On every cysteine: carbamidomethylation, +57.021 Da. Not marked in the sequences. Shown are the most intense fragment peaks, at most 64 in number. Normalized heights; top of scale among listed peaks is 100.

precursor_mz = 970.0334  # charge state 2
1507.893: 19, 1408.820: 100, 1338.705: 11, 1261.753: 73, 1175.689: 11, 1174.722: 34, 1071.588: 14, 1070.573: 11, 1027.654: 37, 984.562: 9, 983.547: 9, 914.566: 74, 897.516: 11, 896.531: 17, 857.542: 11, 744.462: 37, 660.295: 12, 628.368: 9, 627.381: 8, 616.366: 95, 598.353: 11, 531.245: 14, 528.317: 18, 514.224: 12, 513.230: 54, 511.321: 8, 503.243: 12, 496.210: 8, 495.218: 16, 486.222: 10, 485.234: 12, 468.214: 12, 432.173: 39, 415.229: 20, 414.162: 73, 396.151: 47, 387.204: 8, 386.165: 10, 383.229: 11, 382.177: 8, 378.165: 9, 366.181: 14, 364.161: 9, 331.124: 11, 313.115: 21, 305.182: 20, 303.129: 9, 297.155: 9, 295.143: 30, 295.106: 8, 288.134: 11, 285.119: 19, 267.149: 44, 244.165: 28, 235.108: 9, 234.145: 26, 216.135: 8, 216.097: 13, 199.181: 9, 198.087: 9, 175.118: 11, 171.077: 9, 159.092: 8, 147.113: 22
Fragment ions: 147.113 = y(1) +K, 234.145 = y(2) +S, 305.182 = y(3) +A, 616.366 = y(6) +PTL, 744.462 = y(7) +K, 857.542 = y(8) +L, 914.566 = y(9) +G, 1027.654 = y(10) +L, 1174.722 = y(11) +F, 1261.753 = y(12) +S, 1408.820 = y(13) +F, 1507.893 = y(14) +V, 331.124 = b(3) +ESN, 432.173 = b(4) +T, 531.245 = b(5) +V, 216.135 = y(2)-H2O, 598.353 = y(6)-H2O, 313.115 = b(3)-H2O, 414.162 = b(4)-H2O, 513.230 = b(5)-H2O, 660.295 = b(6)-H2O, 303.129 = a(3), 503.243 = a(5), 198.087 = NT-H2O internal, 216.097 = NT internal, 235.108 = FS internal, 382.177 = FSF internal, 383.229 = PTLA internal
Peptide: ESNTVFSFLGLKPTLASK
Estimated confidence: 0.99
Modifications: none
Elemental formula: C89H143N21O27
Precursor mass error: +3.1 ppm
Backbone bonds with an ion: 13 of 17
From protein: SH3 domain binding glutamate rich protein like 2 (SH3BGRL2, A0A674HF43)
Protein's organism: Taeniopygia guttata
Neutral mass: 1938.052 Da
Residues whose order the peaks leave open: E1-N3, P13-L15

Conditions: Source organism: Taeniopygia guttata. Sample conditions: run type: fraction series; extract: RIPA buffer protein extract, SDS-PAGE in-gel tryptic digest. The proteins had been digested by trypsin. Mass spectrometer Q Exactive, fragmentation HCD.